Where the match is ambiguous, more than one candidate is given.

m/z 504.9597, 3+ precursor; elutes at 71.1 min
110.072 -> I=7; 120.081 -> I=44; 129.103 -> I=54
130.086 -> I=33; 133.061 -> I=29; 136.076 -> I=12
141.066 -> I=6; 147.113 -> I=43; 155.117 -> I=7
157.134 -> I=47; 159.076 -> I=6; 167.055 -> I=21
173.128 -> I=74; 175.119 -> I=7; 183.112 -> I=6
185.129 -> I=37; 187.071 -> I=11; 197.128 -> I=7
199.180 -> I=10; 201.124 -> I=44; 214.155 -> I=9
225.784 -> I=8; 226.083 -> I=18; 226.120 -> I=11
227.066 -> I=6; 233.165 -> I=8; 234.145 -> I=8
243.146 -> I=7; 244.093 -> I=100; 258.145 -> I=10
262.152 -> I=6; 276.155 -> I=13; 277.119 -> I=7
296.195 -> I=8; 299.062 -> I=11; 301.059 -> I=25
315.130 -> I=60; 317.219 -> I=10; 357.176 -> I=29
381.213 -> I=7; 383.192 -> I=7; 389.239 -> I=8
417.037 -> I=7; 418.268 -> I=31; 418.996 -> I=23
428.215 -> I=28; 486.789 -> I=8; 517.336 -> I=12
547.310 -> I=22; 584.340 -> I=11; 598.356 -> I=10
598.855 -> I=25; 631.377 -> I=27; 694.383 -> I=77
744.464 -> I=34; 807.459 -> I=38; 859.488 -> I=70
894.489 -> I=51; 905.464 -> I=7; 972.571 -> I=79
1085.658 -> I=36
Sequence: IADQLLDLNKLEK (0.99)
Modified residues: none
Calculated mass: 1511.8559 Da
Precursor error: +0.9 ppm
Cleavages seen: 10 of 12
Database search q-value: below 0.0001
Protein match: Large ribosomal subunit protein bL12c (LOC101263560, A0A3Q7FD59)
Organism: Solanum lycopersicum
Peak identities: 147.11 [y1], 276.16 [y2], 389.24 [y3], 517.34 [y4], 631.38 [y5], 744.46 [y6], 859.49 [y7], 972.57 [y8], 486.79 [y8 2+], 1085.66 [y9], 185.13 [b2], 428.22 [b4], 129.10 [y1-H2O], 130.09 [y1-NH3], 258.15 [y2-H2O], 598.36 [y10-H2O 2+], 157.13 [a2], 315.13 [internal ADQ], 357.18 [internal DQL]

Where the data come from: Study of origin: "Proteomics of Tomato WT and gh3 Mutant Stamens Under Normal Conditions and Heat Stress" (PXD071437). Organism of origin: Solanum lycopersicum. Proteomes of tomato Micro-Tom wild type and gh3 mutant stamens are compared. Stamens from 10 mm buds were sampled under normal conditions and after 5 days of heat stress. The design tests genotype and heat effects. Experimental condition: strain: Micro-Tom; material: stamens from 10 mm floral buds. The protein sample was treated with trypsin for digestion. Instrument for these spectra: Q Exactive.